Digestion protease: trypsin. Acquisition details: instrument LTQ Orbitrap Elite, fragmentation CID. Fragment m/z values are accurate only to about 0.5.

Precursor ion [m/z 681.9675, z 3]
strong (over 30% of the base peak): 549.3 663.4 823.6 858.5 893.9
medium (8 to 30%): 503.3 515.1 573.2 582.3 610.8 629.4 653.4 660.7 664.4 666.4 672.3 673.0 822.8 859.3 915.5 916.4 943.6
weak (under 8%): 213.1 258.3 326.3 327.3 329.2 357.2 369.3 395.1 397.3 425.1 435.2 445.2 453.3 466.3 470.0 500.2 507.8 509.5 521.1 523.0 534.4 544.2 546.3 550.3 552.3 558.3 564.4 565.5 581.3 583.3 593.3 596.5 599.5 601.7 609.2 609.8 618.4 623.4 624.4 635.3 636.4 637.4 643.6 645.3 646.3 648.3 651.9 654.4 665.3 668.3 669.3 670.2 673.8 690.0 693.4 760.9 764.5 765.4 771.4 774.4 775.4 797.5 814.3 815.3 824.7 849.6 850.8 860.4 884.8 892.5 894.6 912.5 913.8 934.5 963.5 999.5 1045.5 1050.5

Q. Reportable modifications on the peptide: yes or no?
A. None to report.

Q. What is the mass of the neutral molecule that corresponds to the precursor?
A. Applying (m/z − 1.00728) × 3 yields 2042.881 Da.

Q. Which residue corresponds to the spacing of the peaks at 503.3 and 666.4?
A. Peak-to-peak difference 163.1; matches tyrosine (Y), residue mass 163.1.

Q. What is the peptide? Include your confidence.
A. SAVAGETHEYSDMYPGMAK
Posterior probability: 0.99

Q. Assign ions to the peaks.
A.
  329.2 b4
  503.3 y5
  515.1 b6 or b10-NH3^2
  629.4 y17^3
  653.4 y18^3
  666.4 y6
  797.5 y7
  858.5 y15^2
  893.9 y16^2
  912.5 y8
  943.6 y17^2
  999.5 y9
  1045.5 b10